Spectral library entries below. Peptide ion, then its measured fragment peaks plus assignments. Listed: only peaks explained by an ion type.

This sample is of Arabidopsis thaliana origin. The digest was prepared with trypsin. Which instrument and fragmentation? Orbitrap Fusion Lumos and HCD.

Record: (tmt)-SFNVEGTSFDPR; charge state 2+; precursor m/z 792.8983
moz=272.172, int=999, ion=y_2 / moz=1313.621, int=230, ion=b_10 / moz=175.119, int=121, ion=y_1 / moz=578.315, int=94, ion=b_3 / moz=806.426, int=89, ion=b_5
moz=230.171, int=74, ion=cleaved tag / moz=677.383, int=69, ion=b_4 / moz=255.146, int=64, ion=y_2-NH3 / moz=649.388, int=47, ion=a_4 / moz=317.203, int=38, ion=b_1
moz=863.447, int=32, ion=b_6 / moz=464.272, int=31, ion=b_2 / moz=964.495, int=31, ion=b_7 / moz=1296.602, int=27, ion=b_10-NH3 / moz=254.162, int=25, ion=y_2-H2O
moz=1051.527, int=23, ion=b_8 / moz=1295.612, int=20, ion=b_10-H2O / moz=778.431, int=17, ion=a_5 / moz=436.277, int=15, ion=a_2 / moz=936.499, int=14, ion=a_7
moz=158.093, int=13, ion=y_1-NH3 / moz=1198.594, int=13, ion=b_9 / moz=120.081, int=12, ion=immonium F / moz=289.208, int=11, ion=a_1 / moz=1033.516, int=11, ion=b_8-H2O
moz=779.372, int=10, ion=y_7
Estimated confidence: 99%

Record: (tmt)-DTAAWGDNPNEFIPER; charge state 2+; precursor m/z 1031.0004
moz=1115.548, int=999, ion=y_9 / moz=588.320, int=753, ion=b_4 / moz=345.197, int=676, ion=b_1 / moz=946.448, int=632, ion=b_7 / moz=230.170, int=607, ion=cleaved tag
moz=1021.989, int=578, ion=precursor-H2O++ / moz=401.214, int=517, ion=y_3 / moz=517.283, int=508, ion=b_3 / moz=1060.489, int=463, ion=b_8 / moz=175.119, int=450, ion=y_1
moz=1473.677, int=421, ion=y_12 / moz=1287.594, int=404, ion=y_11 / moz=1001.502, int=281, ion=y_8 / moz=1716.785, int=263, ion=y_15 / moz=1544.711, int=260, ion=y_13
moz=446.245, int=242, ion=b_2 / moz=774.399, int=232, ion=b_5 / moz=384.188, int=231, ion=y_3-NH3 / moz=661.366, int=229, ion=y_5 / moz=1615.750, int=198, ion=y_14
moz=746.402, int=173, ion=a_5 / moz=489.287, int=132, ion=a_3 / moz=560.325, int=124, ion=a_4 / moz=514.300, int=120, ion=y_4 / moz=1230.576, int=119, ion=y_10
moz=1547.694, int=111, ion=b_12 / moz=1660.785, int=109, ion=b_13 / moz=418.249, int=108, ion=a_2 / moz=1400.625, int=104, ion=b_11 / moz=1213.549, int=98, ion=y_10-NH3
moz=1098.527, int=88, ion=y_9-NH3 / moz=831.422, int=81, ion=b_6 / moz=341.146, int=80, ion=PNE internal / moz=790.412, int=71, ion=y_6 / moz=212.102, int=63, ion=NP internal
moz=983.492, int=62, ion=y_8-H2O
Estimated confidence: 99%

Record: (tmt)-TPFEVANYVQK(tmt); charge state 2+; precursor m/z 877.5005
moz=230.171, int=999, ion=cleaved tag / moz=331.219, int=338, ion=b_1 / moz=1423.778, int=322, ion=y_10 / moz=376.277, int=262, ion=y_1 / moz=504.335, int=249, ion=y_2
moz=704.384, int=226, ion=b_4 / moz=303.224, int=189, ion=a_1 / moz=766.465, int=144, ion=y_4 / moz=880.510, int=144, ion=y_5 / moz=951.553, int=141, ion=y_6
moz=988.535, int=133, ion=b_7 / moz=803.452, int=107, ion=b_5 / moz=1151.598, int=106, ion=b_8 / moz=603.406, int=100, ion=y_3 / moz=1050.616, int=79, ion=y_7
moz=136.076, int=79, ion=immonium Y / moz=676.391, int=74, ion=a_4 / moz=1250.658, int=68, ion=b_9 / moz=868.503, int=66, ion=precursor-H2O++ / moz=874.491, int=60, ion=b_6
Estimated confidence: 99%

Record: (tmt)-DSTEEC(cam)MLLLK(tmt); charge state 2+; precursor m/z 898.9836
moz=230.170, int=999, ion=cleaved tag / moz=376.276, int=814, ion=y_1 / moz=1195.517, int=532, ion=b_8 / moz=1082.434, int=421, ion=b_7 / moz=1308.603, int=411, ion=b_9
moz=951.394, int=397, ion=b_6 / moz=345.197, int=369, ion=b_1 / moz=489.361, int=351, ion=y_2 / moz=602.445, int=261, ion=y_3 / moz=791.362, int=255, ion=b_5
moz=890.475, int=217, ion=precursor-NH3++ / moz=662.321, int=201, ion=b_4 / moz=1421.685, int=194, ion=b_10 / moz=715.531, int=182, ion=y_4 / moz=889.974, int=160, ion=precursor-H2O++
moz=1006.596, int=157, ion=y_6 / moz=923.394, int=129, ion=a_6 / moz=432.230, int=116, ion=b_2 / moz=846.571, int=110, ion=y_5 / moz=1136.643, int=84, ion=y_7 iso1
moz=404.235, int=79, ion=a_2 / moz=533.278, int=79, ion=b_3 / moz=1452.759, int=75, ion=y_10 / moz=1167.532, int=75, ion=a_8 / moz=763.368, int=69, ion=a_5
moz=1135.646, int=60, ion=y_7 / moz=317.204, int=53, ion=a_1
Estimated confidence: 99%